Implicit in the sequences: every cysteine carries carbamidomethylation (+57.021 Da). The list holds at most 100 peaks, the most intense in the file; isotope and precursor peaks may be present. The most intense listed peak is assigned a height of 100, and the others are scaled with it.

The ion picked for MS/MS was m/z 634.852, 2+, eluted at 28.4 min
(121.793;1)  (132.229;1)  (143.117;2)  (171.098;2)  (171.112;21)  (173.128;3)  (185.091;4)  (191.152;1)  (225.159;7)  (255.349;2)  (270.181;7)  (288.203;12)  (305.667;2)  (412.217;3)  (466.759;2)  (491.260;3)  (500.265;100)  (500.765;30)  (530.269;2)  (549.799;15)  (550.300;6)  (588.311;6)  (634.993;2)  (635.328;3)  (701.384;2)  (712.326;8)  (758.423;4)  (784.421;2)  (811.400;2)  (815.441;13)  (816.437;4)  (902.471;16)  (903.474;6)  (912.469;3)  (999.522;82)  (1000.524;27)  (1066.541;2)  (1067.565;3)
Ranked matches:
- VAVPSGGLGQDLR (confidence 99%)
Bond coverage: 7 of 12
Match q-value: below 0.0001
From protein: Transport permease protein (ybhR, A0A0D8FQ00)
Residues: 20-32
Organism: Ferrimicrobium acidiphilum
Order not fixed by the main ion series: V1-A2, G7-L8, G9-D11, L12-R13
Assigned peaks: a2+ (143.117) | b2+ (171.112) | int. PS (185.091) | b3+ (270.181) | y2+ (288.203) | int. PSGGL (412.217) | y10-H2O++ (491.260) | y10++ (500.265) | y10++ isotope (500.765) | y11++ (549.799) | y11++ isotope (550.300) | y5+ (588.311) | y7+ (758.423) | y8+ (815.441) | y8+ isotope (816.437) | y9+ (902.471) | y9+ isotope (903.474) | y10+ (999.522) | y10+ isotope (1000.524)

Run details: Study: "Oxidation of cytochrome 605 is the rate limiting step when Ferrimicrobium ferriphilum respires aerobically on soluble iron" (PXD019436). The biological source of the sample is Ferrimicrobium acidiphilum DSM 19497. Sample details: strain: DSM 19497; material: cells. Cleaved with trypsin. For these measurements the instrument was Orbitrap Fusion and fragmentation was done by HCD.